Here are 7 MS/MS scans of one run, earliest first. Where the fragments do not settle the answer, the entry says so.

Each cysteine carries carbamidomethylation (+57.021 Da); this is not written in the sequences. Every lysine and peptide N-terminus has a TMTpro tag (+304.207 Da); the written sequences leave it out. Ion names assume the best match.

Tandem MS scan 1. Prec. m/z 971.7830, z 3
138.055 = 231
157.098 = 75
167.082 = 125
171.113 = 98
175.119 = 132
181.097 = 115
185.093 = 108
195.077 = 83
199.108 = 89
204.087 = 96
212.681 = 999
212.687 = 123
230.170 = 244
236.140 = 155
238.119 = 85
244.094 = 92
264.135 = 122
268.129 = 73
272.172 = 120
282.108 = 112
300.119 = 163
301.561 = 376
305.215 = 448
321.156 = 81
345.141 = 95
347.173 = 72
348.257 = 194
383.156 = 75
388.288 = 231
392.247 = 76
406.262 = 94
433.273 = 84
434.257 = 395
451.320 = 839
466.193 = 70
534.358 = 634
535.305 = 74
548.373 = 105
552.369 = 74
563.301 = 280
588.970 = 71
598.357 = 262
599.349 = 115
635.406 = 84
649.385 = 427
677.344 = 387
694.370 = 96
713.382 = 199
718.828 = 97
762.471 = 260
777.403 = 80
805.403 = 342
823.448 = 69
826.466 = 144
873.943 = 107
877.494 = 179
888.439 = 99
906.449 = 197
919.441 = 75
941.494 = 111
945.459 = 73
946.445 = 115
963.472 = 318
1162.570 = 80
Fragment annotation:
451.320  y1
534.358  y2-CH4SO
305.215  cleaved tag
649.385  y3-CH4SO
434.257  b1
677.344  b3
805.403  b4
963.472  b6
563.301  b2
598.357  y2
762.471  y4-CH4SO
713.382  y3
906.449  b5
877.494  y5-CH4SO
300.119  internal-PSD
826.466  y4
946.445  b6-NH3
282.108  internal-PSD-H2O
941.494  y5
888.439  b5-H2O
345.141  internal-DTQ
406.262  a1
777.403  a4
535.305  a2
945.459  b6-H2O
Rank 1: EENQTGPTTT[+79.9663]PSDTQDLDM[+15.9949]K isolated at M+1 - 50% / EENQTGPT[+79.9663]TTPSDTQDLDM[+15.9949]K isolated at M+1 - 10% / EENQTGPTT[+79.9663]TPSDTQDLDM[+15.9949]K isolated at M+1 - 10% / EENQTGPTTTPS[+79.9663]DTQDLDM[+15.9949]K isolated at M+1 - 10%

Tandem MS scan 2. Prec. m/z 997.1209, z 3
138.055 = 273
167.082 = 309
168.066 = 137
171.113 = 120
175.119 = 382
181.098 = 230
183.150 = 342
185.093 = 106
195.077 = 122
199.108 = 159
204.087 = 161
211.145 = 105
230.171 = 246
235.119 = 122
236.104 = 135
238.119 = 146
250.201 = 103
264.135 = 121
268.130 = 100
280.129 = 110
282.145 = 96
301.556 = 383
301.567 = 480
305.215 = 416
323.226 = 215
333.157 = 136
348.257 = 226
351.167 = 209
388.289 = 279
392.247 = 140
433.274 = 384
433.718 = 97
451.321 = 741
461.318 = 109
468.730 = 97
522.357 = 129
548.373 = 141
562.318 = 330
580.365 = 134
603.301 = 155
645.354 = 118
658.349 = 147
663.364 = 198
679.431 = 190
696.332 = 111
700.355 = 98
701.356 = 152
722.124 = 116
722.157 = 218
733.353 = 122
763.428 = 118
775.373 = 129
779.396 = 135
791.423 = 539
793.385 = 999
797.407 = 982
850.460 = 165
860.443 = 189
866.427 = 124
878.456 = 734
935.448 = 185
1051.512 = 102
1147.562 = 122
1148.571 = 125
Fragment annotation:
797.407  y6
878.456  b5
791.423  b4
305.215  cleaved tag
433.274  b1
175.119  y1
562.318  b2
663.364  b3
860.443  b5-H2O
850.460  a5
603.301  y4
701.356  y5 iso1
1148.571  y10-H3PO4 iso1
866.427  y7-H3PO4
1147.562  y10-H3PO4
264.135  internal-PPS-H2O
645.354  b3-H2O
763.428  a4
700.355  y5
433.718  y7-H3PO4^2+
282.145  internal-PPS
Rank 1: QETQSPTMSPLAS[+79.9663]PPSS[+79.9663]PPHYQR isolated at M+2 - 75% / QETQSPTMS[+79.9663]PLASPPSS[+79.9663]PPHYQR isolated at M+2 - 10% / QETQSPTMSPLASPPS[+79.9663]S[+79.9663]PPHYQR isolated at M+2 - 5%

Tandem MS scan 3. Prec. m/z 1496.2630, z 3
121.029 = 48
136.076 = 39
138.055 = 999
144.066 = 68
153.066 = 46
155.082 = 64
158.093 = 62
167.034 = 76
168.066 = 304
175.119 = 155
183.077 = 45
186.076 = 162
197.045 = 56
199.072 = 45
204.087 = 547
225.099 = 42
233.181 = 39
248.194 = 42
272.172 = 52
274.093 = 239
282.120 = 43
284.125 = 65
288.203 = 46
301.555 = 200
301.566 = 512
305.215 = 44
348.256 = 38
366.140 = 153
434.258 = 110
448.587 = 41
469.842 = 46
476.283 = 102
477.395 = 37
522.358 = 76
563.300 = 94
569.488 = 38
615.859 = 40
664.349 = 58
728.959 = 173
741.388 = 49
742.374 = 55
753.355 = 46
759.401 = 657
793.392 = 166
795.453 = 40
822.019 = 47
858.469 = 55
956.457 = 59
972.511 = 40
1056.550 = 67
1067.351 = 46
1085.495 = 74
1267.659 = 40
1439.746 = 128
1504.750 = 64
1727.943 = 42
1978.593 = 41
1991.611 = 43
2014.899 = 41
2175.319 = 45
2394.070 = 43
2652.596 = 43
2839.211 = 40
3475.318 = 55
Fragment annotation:
759.401  y7
793.392  b4
175.119  y1
434.258  b1
476.283  y4
563.300  b2
1085.495  b6
284.125  internal-GEP
158.093  y1-NH3
956.457  b5
664.349  b3
858.469  y8
742.374  y7-NH3
741.388  y7-H2O
288.203  y2
305.215  cleaved tag
282.120  internal-SHG
972.511  y9
136.076  imm(Y)
Rank 1: EETEYEYS[+79.9663]GSEEEDDSHGEEGEPSS[+79.9663]IM[+15.9949]NVPGESTLR isolated at M+2 - 10% / EETEYEY[+79.9663]SGSEEEDDSHGEEGEPSS[+79.9663]IM[+15.9949]NVPGESTLR isolated at M+2 - 10% / EETEYEYS[+79.9663]GSEEEDDSHGEEGEPS[+79.9663]SIM[+15.9949]NVPGESTLR isolated at M+2 - 10% / EETEYEY[+79.9663]SGSEEEDDSHGEEGEPS[+79.9663]SIM[+15.9949]NVPGESTLR isolated at M+2 - 10%

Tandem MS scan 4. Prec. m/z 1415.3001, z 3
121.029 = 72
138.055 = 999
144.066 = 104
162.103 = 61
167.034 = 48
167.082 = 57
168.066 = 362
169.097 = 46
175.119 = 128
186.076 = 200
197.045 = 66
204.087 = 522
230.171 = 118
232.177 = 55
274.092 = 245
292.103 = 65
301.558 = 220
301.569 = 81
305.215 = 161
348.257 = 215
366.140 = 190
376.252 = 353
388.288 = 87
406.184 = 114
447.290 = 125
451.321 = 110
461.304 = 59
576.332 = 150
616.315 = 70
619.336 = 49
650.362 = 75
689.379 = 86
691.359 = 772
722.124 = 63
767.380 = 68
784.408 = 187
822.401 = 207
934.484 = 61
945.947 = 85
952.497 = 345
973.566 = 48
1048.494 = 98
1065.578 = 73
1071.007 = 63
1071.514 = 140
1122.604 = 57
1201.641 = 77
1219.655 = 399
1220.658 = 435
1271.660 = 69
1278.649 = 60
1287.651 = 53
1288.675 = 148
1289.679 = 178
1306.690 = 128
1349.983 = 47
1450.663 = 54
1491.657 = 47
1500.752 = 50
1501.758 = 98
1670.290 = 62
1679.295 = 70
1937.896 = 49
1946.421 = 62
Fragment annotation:
691.359  b4
1220.658  y12 iso1
1219.655  y12
376.252  b1
952.497  y9
348.257  a1
822.401  b5
784.408  y7
1289.679  y13-H3PO4 iso1
305.215  cleaved tag
576.332  b3
1288.675  y13-H3PO4
1071.514  b17-H3PO4^2+ iso1
175.119  y1
447.290  b2
406.184  internal-PGGGH
1048.494  b7
1501.758  y15-H3PO4 iso1
1065.578  y10
616.315  y5
767.380  y7-NH3
1071.007  b17-H3PO4^2+
1122.604  y11
1500.752  y15-H3PO4
1491.657  b11
Rank 1: AAEDMPEAEQDLERAPT[+79.9663]PGGGHPDS[+79.9663]PGLPAPAGQQQR isolated at M+2 - 80% / AAEDMPEAEQ[+0.9840]DLERAPT[+79.9663]PGGGHPDS[+79.9663]PGLPAPAGQQQR isolated at M+1 - 5%

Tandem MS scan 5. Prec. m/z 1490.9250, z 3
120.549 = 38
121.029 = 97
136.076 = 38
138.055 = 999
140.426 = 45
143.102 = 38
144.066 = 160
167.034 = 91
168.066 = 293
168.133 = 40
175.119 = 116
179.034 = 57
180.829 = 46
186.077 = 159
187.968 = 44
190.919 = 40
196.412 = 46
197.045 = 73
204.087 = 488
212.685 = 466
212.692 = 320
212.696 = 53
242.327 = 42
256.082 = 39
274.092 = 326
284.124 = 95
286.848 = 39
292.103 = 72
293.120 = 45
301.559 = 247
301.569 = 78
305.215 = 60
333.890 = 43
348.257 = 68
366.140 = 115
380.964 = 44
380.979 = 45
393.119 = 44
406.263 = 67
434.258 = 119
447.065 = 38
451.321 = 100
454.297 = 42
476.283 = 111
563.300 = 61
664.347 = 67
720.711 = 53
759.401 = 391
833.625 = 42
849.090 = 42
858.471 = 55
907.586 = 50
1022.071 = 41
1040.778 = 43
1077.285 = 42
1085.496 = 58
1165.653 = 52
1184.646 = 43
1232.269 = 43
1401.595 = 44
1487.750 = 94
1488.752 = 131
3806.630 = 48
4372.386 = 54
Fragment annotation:
759.401  y7
434.258  b1
175.119  y1
476.283  y4
664.347  b3
406.263  a1
563.300  b2
305.215  cleaved tag
1085.496  b6
858.471  y8
136.076  imm(Y)
Rank 1: EETEYEY[+79.9663]S[+79.9663]GSEEEDDSHGEEGEPSSIMN[+0.9840]VPGESTLR isolated at M+1 - 30% / EETEYEY[+79.9663]S[+79.9663]GSEEEDDSHGEEGEPSSIMNVPGESTLR isolated at M+2 - 10% / EETEYEY[+79.9663]SGSEEEDDS[+79.9663]HGEEGEPSSIMNVPGESTLR isolated at M+2 - 10% / EETEYEYS[+79.9663]GSEEEDDS[+79.9663]HGEEGEPSSIMNVPGESTLR isolated at M+2 - 10%

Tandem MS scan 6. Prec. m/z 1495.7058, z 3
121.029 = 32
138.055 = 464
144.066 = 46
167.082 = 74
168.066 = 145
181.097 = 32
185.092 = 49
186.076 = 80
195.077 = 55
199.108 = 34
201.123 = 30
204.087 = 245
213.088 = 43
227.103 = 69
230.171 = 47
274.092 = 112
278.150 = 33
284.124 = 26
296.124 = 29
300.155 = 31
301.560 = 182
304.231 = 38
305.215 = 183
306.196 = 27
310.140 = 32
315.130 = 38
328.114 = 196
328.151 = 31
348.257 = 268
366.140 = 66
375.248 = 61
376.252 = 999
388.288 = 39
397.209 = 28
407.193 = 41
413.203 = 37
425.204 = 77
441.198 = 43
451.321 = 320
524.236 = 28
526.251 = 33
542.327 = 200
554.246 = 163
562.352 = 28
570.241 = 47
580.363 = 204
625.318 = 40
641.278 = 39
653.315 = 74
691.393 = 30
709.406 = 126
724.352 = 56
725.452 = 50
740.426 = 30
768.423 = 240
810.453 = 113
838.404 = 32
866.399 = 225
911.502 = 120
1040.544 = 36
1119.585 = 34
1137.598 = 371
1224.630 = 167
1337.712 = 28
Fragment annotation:
376.252  b1
1137.598  y7
451.321  y1
348.257  a1
768.423  b5-H3PO4
866.399  b5
580.363  y2
542.327  b3-H3PO4
328.114  internal-PDD
305.215  cleaved tag
1224.630  y8
554.246  internal-PPTEE
709.406  y3
911.502  y5
810.453  y4
425.204  internal-EPPT
167.082  internal-SP-H2O
653.315  internal-PPTEEV
227.103  internal-PE
185.092  internal-SP
570.241  internal-PDDLE
441.198  internal-PDDL
213.088  internal-PD
641.278  internal-PDDLEA
315.130  internal-AQD
1040.544  y6
199.108  internal-PT
1119.585  y7-H2O
181.097  internal-PT-H2O
310.140  internal-PTE-H2O
838.404  a5
328.151  internal-PTE
300.155  internal-EVA
201.123  internal-LS
691.393  y3-H2O
562.352  y2-H2O
1337.712  y9
Rank 1: APS[+79.9663]PEPPTEEVAAETNSTPDDLEAQDALSPETTEEK isolated at M+1 - 85%
PTMs: phosphorylation on S3; Calculated monoisotopic mass: 4483.0824 Da; Cleavages seen: 11 of 35

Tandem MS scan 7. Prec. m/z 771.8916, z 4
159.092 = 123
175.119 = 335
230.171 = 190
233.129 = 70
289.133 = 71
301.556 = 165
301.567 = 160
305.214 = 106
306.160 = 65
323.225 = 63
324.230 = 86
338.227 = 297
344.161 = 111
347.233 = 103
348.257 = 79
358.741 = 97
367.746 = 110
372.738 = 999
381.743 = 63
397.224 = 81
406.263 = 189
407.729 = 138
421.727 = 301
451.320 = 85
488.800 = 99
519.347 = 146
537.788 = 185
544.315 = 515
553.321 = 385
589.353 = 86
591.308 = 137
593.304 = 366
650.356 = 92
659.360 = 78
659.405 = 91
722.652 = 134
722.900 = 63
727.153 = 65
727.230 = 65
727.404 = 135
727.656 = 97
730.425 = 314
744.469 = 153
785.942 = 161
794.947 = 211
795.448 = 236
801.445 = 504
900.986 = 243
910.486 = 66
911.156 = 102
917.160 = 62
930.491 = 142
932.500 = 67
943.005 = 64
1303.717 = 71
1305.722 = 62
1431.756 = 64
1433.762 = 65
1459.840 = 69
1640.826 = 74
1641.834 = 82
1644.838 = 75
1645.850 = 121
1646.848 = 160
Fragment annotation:
372.738  b4-H3PO4^2+
801.445  y6
593.304  b7-H3PO4^2+
175.119  y1
730.425  y9^2+
421.727  b4^2+
338.227  b3^2+
900.986  y12^2+
795.448  y10^2+ iso1
794.947  y10^2+
406.263  b1
785.942  y10-H2O^2+
744.469  b4-H3PO4
519.347  b2
930.491  y7
591.308  y4
159.092  imm(W)
305.214  cleaved tag
659.405  internal-EPK
397.224  internal-PIW
289.133  y2-NH3
1459.840  y9
306.160  y2
Rank 1: TIRS[+79.9663]PYT[+79.9663]PDEPKEPIWVMR isolated at M+1 - 95%
PTMs: phosphorylation on S4 and phosphorylation on T7; Calculated monoisotopic mass: 3082.5249 Da; Cleavages seen: 12 of 18

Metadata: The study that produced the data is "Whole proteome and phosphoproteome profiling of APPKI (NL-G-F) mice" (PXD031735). Derived from Mus musculus. Conditions of this sample: material: brain. Enzymatic digestion was performed using trypsin. Run on Q Exactive HF, fragmented with HCD.